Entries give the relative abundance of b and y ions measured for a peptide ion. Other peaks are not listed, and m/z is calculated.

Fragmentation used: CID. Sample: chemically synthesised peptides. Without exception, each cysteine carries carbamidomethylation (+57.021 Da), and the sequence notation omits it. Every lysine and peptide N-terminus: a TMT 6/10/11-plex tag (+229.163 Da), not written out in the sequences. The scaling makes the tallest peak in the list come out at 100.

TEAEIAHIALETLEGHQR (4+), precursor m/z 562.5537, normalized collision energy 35
175.119   5 <y1>
209.438   3 <y5^3>
220.622   5 <y3^2>
249.133   12 <y4^2>
303.178   14 <y2>
313.654   12 <y5^2>
323.830   1 <y8^3>
331.218   3 <b1>
361.524   1 <y9^3>
370.196   10 <y6^2>
385.204   1 <y10^3>
420.720   23 <y7^2>
440.236   19 <y3>
460.260   8 <b2>
468.585   56 <y12^3>
485.241   6 <y8^2>
491.264   83 <b7^2>
492.264   23 <y13^3>
497.258   100 <y4>
529.958   38 <y14^3>
531.298   10 <b3>
541.783   22 <y9^2>
547.806   57 <b8^2>
577.302   32 <y10^2>
583.324   51 <b9^2>
596.651   8 <y16^3>
626.300   92 <y5>
633.844   32 <y11^2>
639.866   43 <b10^2>
649.012   18 <b16^3>
660.340   45 <b4>
691.699   6 <b17^3>
702.373   49 <y12^2>
704.388   94 <b11^2>
737.892   18 <y13^2>
739.385   14 <y6>
754.912   43 <b12^2>
773.424   17 <b5>
794.434   5 <y14^2>
811.454   6 <b13^2>
840.432   10 <y7>
844.461   38 <b6>
858.955   3 <y15^2>
875.975   13 <b14^2>
894.474   1 <y16^2>
904.486   8 <b15^2>
969.475   5 <y8>
981.520   3 <b7>
1094.604   1 <b8>
1153.596   4 <y10>

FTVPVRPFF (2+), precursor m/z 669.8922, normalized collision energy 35
377.239   20 <b1>
478.286   34 <b2>
566.309   15 <y4>
577.355   52 <b3>
674.407   6 <b4>
762.430   100 <y6>
773.476   63 <b5>
861.498   24 <y7>
962.546   56 <y8>

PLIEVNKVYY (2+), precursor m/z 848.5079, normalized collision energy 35
345.145   2 <y2>
440.307   17 <b2>
553.391   16 <b3>
626.905   51 <b7^2>
676.439   52 <b8^2>
682.434   23 <b4>
685.400   2 <y9^2>
757.971   100 <b9^2>
781.502   10 <b5>
801.471   5 <y4>
895.545   4 <b6>
915.514   12 <y5>
1014.582   16 <y6>
1143.625   22 <y7>
1252.803   1 <b7>
1256.709   11 <y8>
1351.871   2 <b8>
1369.793   3 <y9>

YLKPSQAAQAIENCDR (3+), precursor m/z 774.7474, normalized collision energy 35
393.234   17 <b1>
403.677   1 <y6^2>
432.291   48 <b3^2>
450.177   3 <y3>
480.818   51 <b4^2>
503.225   2 <y8^2>
506.318   11 <b2>
524.334   3 <b5^2>
564.219   33 <y4>
574.262   22 <y10^2>
588.363   62 <b6^2>
623.882   63 <b7^2>
638.291   34 <y11^2>
659.400   44 <b8^2>
681.807   3 <y12^2>
693.262   19 <y5>
723.429   89 <b9^2>
730.333   15 <y13^2>
758.948   100 <b10^2>
806.346   21 <y6>
815.490   37 <b11^2>
863.576   21 <b3>
877.383   32 <y7>
880.011   53 <b12^2>
908.962   23 <y14^2>
937.033   15 <b13^2>
960.628   3 <b4>
965.504   33 <y15^2>
1005.442   18 <y8>
1017.048   7 <b14^2>
1047.660   32 <b5>
1074.562   83 <b15^2>
1076.479   38 <y9>
1147.516   15 <y10>
1175.719   4 <b6>
1246.756   1 <b7>
1275.575   5 <y11>
1317.793   6 <b8>
1362.607   6 <y12>
1445.852   2 <b9>
1459.659   25 <y13>
1629.973   1 <b11>

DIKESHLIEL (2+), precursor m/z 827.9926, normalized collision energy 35
345.197   5 <b1>
458.281   1 <b2>
516.310   3 <b5^2>
584.840   38 <b6^2>
599.356   2 <y8^2>
624.372   2 <y5>
641.382   86 <b7^2>
697.924   70 <b8^2>
711.404   3 <y6>
762.445   100 <b9^2>
815.539   2 <b3>
944.582   8 <b4>
1031.614   4 <b5>
1168.673   2 <b6>
1197.704   2 <y8>
1281.757   1 <b7>
1310.788   4 <y9>

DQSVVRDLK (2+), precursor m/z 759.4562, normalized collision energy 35
345.197   5 <b1>
376.276   6 <y1>
473.256   3 <b2>
489.360   32 <y2>
515.280   5 <b7^2>
560.288   1 <b3>
571.822   2 <b8^2>
587.361   100 <y8^2>
604.387   5 <y3>
659.356   4 <b4>
859.556   2 <y5>
914.526   3 <b6>
958.625   1 <y6>
1029.553   25 <b7>
1045.657   2 <y7>
1142.637   3 <b8>
1173.715   5 <y8>

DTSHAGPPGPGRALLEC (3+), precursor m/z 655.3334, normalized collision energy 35
308.091   3 <y2>
335.672   16 <b4^2>
345.197   27 <b1>
371.190   9 <b5^2>
399.701   27 <b6^2>
421.175   3 <y3>
446.245   5 <b2>
448.227   14 <b7^2>
458.239   6 <y8^2>
486.750   3 <y9^2>
496.754   5 <b8^2>
525.264   6 <b9^2>
533.277   20 <b3>
534.259   9 <y4>
535.277   14 <y10^2>
573.791   8 <b10^2>
583.803   100 <y11^2>
602.301   31 <b11^2>
605.296   17 <y5>
612.314   16 <y12^2>
647.832   16 <y13^2>
670.336   27 <b4>
680.352   8 <b12^2>
715.871   8 <b13^2>
716.362   11 <y14^2>
741.373   25 <b5>
759.878   12 <y15^2>
761.397   6 <y6>
772.413   33 <b14^2>
798.394   44 <b6>
810.402   34 <y16^2>
818.419   5 <y7>
828.955   41 <b15^2>
893.476   61 <b16^2>
895.447   6 <b7>
915.472   11 <y8>
972.493   6 <y9>
1069.546   20 <y10>
1166.599   5 <y11>
1223.620   8 <y12>
1294.657   2 <y13>

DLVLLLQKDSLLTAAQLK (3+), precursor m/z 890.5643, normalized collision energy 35
344.731   3 <y4^2>
345.197   26 <b1>
376.276   53 <y1>
430.774   8 <y6^2>
458.281   24 <b2>
487.316   3 <y7^2>
489.360   34 <y2>
543.858   3 <y8^2>
557.350   47 <b3>
587.374   2 <y9^2>
617.418   39 <y3>
644.887   2 <y10^2>
670.434   45 <b4>
688.456   67 <y4>
691.463   39 <b8^2>
748.976   100 <b9^2>
759.493   61 <y5>
783.518   59 <b5>
792.492   65 <b10^2>
823.516   33 <y11^2>
849.034   69 <b11^2>
860.540   87 <y6>
896.602   22 <b6>
905.576   54 <b12^2>
944.088   52 <y13^2>
956.100   66 <b13^2>
973.624   46 <y7>
991.619   37 <b14^2>
1000.630   21 <y14^2>
1024.660   13 <b7>
1027.137   65 <b15^2>
1057.172   38 <y15^2>
1086.708   15 <y8>
1091.167   31 <b16^2>
1106.706   26 <y16^2>
1147.709   54 <b17^2>
1163.248   25 <y17^2>
1173.740   58 <y9>
1288.767   16 <y10>
1381.918   3 <b8>
1496.945   6 <b9>
1583.977   2 <b10>
1697.061   3 <b11>
1810.145   3 <b12>
1982.230   1 <b14>

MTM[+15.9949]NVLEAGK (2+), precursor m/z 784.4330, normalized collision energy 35
361.211   33 <b1>
373.734   2 <y5^2>
376.276   32 <y1>
433.297   48 <y2>
462.258   19 <b2>
504.334   100 <y3>
553.807   1 <y8^2>
604.331   2 <y9^2>
609.294   11 <b3>
633.377   61 <y4>
723.337   19 <b4>
746.461   68 <y5>
822.405   34 <b5>
845.529   24 <y6>
935.489   25 <b6>
959.572   27 <y7>
1064.532   45 <b7>
1106.608   8 <y8>
1135.569   19 <b8>
1192.590   9 <b9>
1207.655   22 <y9>

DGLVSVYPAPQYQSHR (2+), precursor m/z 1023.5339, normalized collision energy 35
345.197   9 <b1>
399.210   1 <y3>
402.219   9 <b2>
515.303   24 <b3>
527.268   2 <y4>
614.371   28 <b4>
673.336   4 <y11^2>
690.332   3 <y5>
701.403   32 <b5>
716.852   1 <y12^2>
800.472   37 <b6>
818.390   1 <y6>
851.439   3 <y15^2>
915.443   27 <y7>
936.478   3 <b15^2>
963.535   61 <b7>
986.480   6 <y8>
1060.588   3 <b8>
1083.533   100 <y9>
1131.625   13 <b9>
1228.677   2 <b10>
1246.596   65 <y10>
1345.665   15 <y11>
1356.736   2 <b11>
1432.697   36 <y12>
1519.799   1 <b12>
1531.765   12 <y13>
1644.849   1 <y14>
1647.858   2 <b13>
1701.871   11 <y15>
1734.890   1 <b14>
1871.949   5 <b15>

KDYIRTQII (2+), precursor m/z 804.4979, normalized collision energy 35
315.700   31 <y5^2>
489.805   4 <b4^2>
567.855   19 <b5^2>
587.428   15 <b1>
618.379   8 <b6^2>
630.393   12 <y5>
682.409   77 <b7^2>
702.455   100 <b2>
738.951   35 <b8^2>
743.477   8 <y6>
865.518   4 <b3>
906.541   96 <y7>
978.602   8 <b4>
1021.568   15 <y8>